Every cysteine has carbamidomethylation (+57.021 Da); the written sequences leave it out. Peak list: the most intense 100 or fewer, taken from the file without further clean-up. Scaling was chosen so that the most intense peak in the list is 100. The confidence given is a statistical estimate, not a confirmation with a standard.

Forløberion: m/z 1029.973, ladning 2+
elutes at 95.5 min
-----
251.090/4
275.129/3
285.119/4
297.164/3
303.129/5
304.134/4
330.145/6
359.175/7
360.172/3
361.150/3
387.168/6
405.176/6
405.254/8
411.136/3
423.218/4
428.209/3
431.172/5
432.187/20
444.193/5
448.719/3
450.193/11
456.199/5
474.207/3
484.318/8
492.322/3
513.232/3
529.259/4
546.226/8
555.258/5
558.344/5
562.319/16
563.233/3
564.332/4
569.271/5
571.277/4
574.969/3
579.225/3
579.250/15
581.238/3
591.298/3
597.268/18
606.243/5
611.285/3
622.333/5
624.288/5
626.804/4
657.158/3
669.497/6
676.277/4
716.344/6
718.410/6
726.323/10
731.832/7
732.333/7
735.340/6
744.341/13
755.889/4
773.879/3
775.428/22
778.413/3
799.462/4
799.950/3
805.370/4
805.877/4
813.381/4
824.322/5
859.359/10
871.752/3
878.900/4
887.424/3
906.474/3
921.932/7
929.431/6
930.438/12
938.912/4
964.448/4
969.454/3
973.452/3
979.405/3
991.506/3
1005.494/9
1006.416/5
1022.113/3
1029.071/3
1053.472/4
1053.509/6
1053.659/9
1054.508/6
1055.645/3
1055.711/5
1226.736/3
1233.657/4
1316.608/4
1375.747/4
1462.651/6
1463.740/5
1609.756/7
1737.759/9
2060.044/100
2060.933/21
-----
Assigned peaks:
562.319,y6
718.410,y8
775.428,y9
906.474,y10
1053.509,y11
1462.651,y14
731.832,y14++
1609.756,y15
805.370,y15++
878.900,y16++
929.431,y17++
303.129,b3
450.193,b4
597.268,b5
744.341,b6
859.359,b7
1006.416,b8
964.448,y18-NH3++
285.119,b3-H2O
432.187,b4-H2O
579.250,b5-H2O
726.323,b6-H2O
275.129,a3
569.271,a5
732.333,y14++ M+1
805.877,y15++ M+1
1054.508,y11 M+1
Sequence: NSTFFFDFM[Oxidation]MGGVSAAVSK
Estimated confidence: 90%
Not ruled out: NSTFFFDFMM[Oxidation]GGVSAAVSK, 10%
Mods: oxidation on M9
Theoretical neutral mass: 2057.9227 Da
Protein: ADP,ATP carrier protein (anc1, Q09188)
Residues: 24-42
Organism: Schizosaccharomyces pombe
Measured neutral mass: 2057.931 Da
Order not fixed by the main ion series: N1-S2, G12-V13, S14-K19

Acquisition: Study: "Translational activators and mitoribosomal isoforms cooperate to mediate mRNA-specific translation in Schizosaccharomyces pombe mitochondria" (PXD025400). Sampled organism(s): Schizosaccharomyces pombe 927. Experimental condition: material: mitochondria; extract: anti-cMyc immunoprecipitate. The proteins were cleaved with trypsin. Instrument of acquisition: timsTOF Pro.